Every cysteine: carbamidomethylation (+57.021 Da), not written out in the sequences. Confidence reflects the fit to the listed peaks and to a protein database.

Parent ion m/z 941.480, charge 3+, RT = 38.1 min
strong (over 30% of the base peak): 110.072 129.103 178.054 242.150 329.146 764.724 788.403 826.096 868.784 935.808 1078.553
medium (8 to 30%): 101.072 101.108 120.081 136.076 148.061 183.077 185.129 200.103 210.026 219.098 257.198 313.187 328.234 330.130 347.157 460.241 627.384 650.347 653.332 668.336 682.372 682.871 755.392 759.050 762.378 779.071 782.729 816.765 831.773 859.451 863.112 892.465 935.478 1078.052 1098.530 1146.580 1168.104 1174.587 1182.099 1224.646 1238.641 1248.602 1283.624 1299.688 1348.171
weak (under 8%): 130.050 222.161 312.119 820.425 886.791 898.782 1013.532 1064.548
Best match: KKAALDAQRMADELRAEQEHALQAE
ID confidence: 90%
Mods: none
Chemical formula: C117H196N38O41S
Intensity explained: 54%
Bonds covered: 12 of 24
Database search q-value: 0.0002
Precursor neutral mass: 2821.418 Da
Stretches of unproven order: A4-D6, A7-D12, E13-Q18
Fragment annotation: 101.072 -> imm. Q, 101.108 -> a1, 110.072 -> imm. H, 129.103 -> b2++, 130.050 -> y1-H2O, 148.061 -> y1, 185.129 -> internal-AL, 200.103 -> internal-AQ, 219.098 -> y2, 242.150 -> internal-LQ, 257.198 -> b2, 313.187 -> internal-ALQ, 328.234 -> b3, 329.146 -> y3-H2O, 330.130 -> y3-NH3, 347.157 -> y3, 460.241 -> y4, 627.384 -> b6, 650.347 -> b12++, 668.336 -> y6, 762.378 -> y13++, 898.782 -> y24+++, 935.478 -> prec-H2O+++, 935.808 -> prec-NH3+++, 1013.532 -> b18++, 1078.052 -> b19++, 1078.553 -> b19++ 13C, 1098.530 -> y19++, 1146.580 -> b20++, 1182.099 -> b21++, 1238.641 -> b22++, 1283.624 -> y23++, 1299.688 -> b12

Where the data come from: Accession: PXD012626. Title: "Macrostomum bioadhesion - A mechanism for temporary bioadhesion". The sample under study is from Macrostomum lignano. Experimental condition: strain: DV1; material: tail tissue; extract: deglycosylated. Proteolysis: Lys-N. Fragment spectra were generated by HCD and measured on Q Exactive.